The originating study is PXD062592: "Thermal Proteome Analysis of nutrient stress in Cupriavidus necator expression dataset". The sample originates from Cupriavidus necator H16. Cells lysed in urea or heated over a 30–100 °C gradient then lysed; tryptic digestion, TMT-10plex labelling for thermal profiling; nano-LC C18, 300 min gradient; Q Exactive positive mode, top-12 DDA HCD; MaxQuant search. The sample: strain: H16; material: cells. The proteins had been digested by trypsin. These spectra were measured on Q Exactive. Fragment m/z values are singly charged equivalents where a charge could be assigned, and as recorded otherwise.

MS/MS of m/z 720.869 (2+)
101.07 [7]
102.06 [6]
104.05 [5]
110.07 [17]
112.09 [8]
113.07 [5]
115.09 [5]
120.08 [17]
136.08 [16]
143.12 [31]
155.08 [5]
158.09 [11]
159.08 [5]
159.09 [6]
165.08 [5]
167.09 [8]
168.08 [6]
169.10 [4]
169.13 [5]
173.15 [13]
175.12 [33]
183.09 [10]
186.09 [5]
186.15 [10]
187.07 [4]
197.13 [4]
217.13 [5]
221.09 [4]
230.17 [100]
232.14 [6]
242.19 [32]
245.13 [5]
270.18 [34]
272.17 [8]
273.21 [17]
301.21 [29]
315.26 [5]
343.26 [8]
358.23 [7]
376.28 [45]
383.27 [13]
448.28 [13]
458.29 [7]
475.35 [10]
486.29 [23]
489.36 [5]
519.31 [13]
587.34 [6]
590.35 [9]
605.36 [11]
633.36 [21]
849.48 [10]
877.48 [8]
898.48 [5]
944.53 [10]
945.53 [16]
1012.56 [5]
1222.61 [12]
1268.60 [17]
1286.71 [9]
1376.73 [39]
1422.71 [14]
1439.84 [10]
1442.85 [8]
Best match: (+229.16)-AGQFPFM(+15.99)ANGR
Confidence: 99%
Modifications: a TMT 6/10/11-plex tag on the N-terminus and oxidation on M7
Molecular formula: C61[13C]4H98N17[15N]O17S
Calculated mass: 1439.7183 Da
Backbone bonds with an ion: 7 of 10
What each peak is:
101.07 [7] [Q immonium]
102.06 [6] [?]
104.05 [5] [M immonium]
110.07 [17] [?]
112.09 [8] [R-NH3 immonium]
113.07 [5] [?]
115.09 [5] [?]
120.08 [17] [F immonium]
136.08 [16] [?]
143.12 [31] [?]
155.08 [5] [?]
158.09 [11] [y1-NH3]
159.08 [5] [?]
159.09 [6] [?]
165.08 [5] [?]
167.09 [8] [?]
168.08 [6] [?]
169.10 [4] [?]
169.13 [5] [?]
173.15 [13] [?]
175.12 [33] [y1]
183.09 [10] [?]
186.09 [5] [?]
186.15 [10] [?]
187.07 [4] [?]
197.13 [4] [?]
217.13 [5] [?]
221.09 [4] [?]
230.17 [100] [cleaved tag]
232.14 [6] [y2]
242.19 [32] [?]
245.13 [5] [?]
270.18 [34] [?]
272.17 [8] [?]
273.21 [17] [a1]
301.21 [29] [b1]
315.26 [5] [?]
343.26 [8] [?]
358.23 [7] [b2]
376.28 [45] [?]
383.27 [13] [?]
448.28 [13] [?]
458.29 [7] [a3]
475.35 [10] [?]
486.29 [23] [b3]
489.36 [5] [?]
519.31 [13] [?]
587.34 [6] [?]
590.35 [9] [?]
605.36 [11] [a4]
633.36 [21] [b4]
849.48 [10] [a6]
877.48 [8] [b6]
898.48 [5] [?]
944.53 [10] [?]
945.53 [16] [?]
1012.56 [5] [?]
1222.61 [12] [?]
1268.60 [17] [?]
1286.71 [9] [?]
1376.73 [39] [?]
1422.71 [14] [?]
1439.84 [10] [?]
1442.85 [8] [?]